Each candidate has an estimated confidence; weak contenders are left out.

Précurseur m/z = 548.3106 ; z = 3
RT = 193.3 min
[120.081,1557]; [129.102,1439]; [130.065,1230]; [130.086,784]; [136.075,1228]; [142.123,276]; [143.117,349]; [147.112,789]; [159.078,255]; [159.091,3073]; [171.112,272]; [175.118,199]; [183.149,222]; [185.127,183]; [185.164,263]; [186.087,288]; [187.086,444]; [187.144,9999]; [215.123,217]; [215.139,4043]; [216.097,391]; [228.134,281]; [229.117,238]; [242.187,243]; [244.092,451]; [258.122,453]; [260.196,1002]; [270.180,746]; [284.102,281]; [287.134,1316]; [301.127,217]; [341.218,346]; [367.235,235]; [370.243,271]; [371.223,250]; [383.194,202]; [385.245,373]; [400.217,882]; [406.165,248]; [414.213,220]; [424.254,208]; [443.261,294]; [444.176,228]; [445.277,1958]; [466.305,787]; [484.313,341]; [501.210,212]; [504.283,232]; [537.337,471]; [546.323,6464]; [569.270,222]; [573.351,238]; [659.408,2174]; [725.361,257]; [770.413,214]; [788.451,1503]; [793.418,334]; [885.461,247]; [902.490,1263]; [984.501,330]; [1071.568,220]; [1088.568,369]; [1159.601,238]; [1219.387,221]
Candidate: TILGVAWNEITGQIK, probability 99%
Mods: none
Molecular formula: C75H123N19O22
Calculated mass: 1641.9090 Da
Mass error: +0.6 ppm
Bond coverage: 11 of 14
Observed mass: 1641.910 Da
Order not shown by the fragments: T1-I2, L3-G4, G12-Q13
Ion assignments:
y1-H2O 129.102
y1-NH3 130.086
int(LG-CO) 143.117
y1 147.112
immonium W 159.091
int(LG) 171.112
int(GQ) 186.087
a2 187.144
b2 215.139
int(NE-CO) 216.097
int(GVA) 228.134
y2-H2O 242.187
int(NE) 244.092
int(AW) 258.122
y2 260.196
int(LGV) 270.180
int(TGQ) 287.134
int(WN) 301.127
int(LGVA) 341.218
b4-H2O 367.235
y3-H2O 370.243
y3-NH3 371.223
b4 385.245
int(ITGQ) 400.217
int(GVAW) 414.213
y4 445.277
b5-H2O 466.305
b5 484.313
int(AWNE) 501.210
b6-H2O 537.337
y5 546.323
y6 659.408
y7 788.451
y8-NH3 885.461
y8 902.490
b9 984.501
y9 1088.568
y10 1159.601

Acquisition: Taxon: Homo sapiens. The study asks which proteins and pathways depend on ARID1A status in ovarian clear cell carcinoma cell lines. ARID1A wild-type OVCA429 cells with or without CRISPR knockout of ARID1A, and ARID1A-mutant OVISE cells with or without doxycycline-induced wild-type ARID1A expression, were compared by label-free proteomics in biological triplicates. Recorded for this sample: material: cultured cells; medium: RPMI 1640 with 10% fetal calf serum. The technique used to fragment the peptides was HCD.